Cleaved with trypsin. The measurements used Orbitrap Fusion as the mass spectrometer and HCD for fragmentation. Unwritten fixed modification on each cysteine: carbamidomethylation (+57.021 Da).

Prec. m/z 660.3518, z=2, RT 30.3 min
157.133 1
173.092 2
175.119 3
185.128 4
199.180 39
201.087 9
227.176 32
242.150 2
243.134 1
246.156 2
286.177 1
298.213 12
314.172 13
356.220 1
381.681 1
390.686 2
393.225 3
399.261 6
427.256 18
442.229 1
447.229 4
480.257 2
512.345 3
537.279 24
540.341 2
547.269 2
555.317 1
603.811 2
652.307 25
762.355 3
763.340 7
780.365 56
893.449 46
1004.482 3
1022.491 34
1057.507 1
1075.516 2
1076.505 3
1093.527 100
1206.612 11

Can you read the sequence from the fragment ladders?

Precursor record: m/z 660.3518 | charge 2+ | neutral mass 1318.689 Da.

Take water plus a proton (19.018) as the start and read the y series from the C-terminus:
y1 175.119: +156.101 = R
y2 246.156: +71.037 = A
y3 393.225: +147.069 = F
y4 480.257: +87.032 = S
y5 537.279: +57.022 = G
y6 652.307: +115.028 = D
y7 780.365: +128.058 = Q
y8 893.449: +113.084 = L/I
y9 1022.491: +129.042 = E
y10 1093.527: +71.036 = A
y11 1206.612: +113.085 = L/I
MH+ minus the last y ion: 113.08 = L/I

The b series goes from the N-terminus, and its starting value is a proton (1.007):
b2 227.176: +226.169 = possibly L/I + L/I
b3 298.213: +71.037 = A
b4 427.256: +129.043 = E
b5 540.341: +113.085 = L/I

Record: peptide ILAEIQDGSFAR, matched; mass 1318.688 Da, calculated. The mass differences alone cannot distinguish L from I.

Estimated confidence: 99%
Interpreted peaks: {"internal-LA-28": 157.133, "internal-AE-28": 173.092, "y1": 175.119, "internal-LA": 185.128, "a2": 199.180, "internal-AE": 201.087, "b2": 227.176, "internal-IQ": 242.150, "internal-EI": 243.134, "y2": 246.156, "b3": 298.213, "internal-LAE": 314.172, "y7-18^2": 381.681, "y7^2": 390.686, "y3": 393.225, "a4": 399.261, "b4": 427.256, "internal-AEIQ": 442.229, "y8^2": 447.229, "y4": 480.257, "a5": 512.345, "y5": 537.279, "b5": 540.341, "y10^2": 547.269, "y11^2": 603.811, "y6": 652.307, "y7-18": 762.355, "y7-17": 763.340, "y7": 780.365, "y8": 893.449, "y9-18": 1004.482, "y9": 1022.491, "y10-18": 1075.516, "y10-17": 1076.505, "y10": 1093.527, "y11": 1206.612}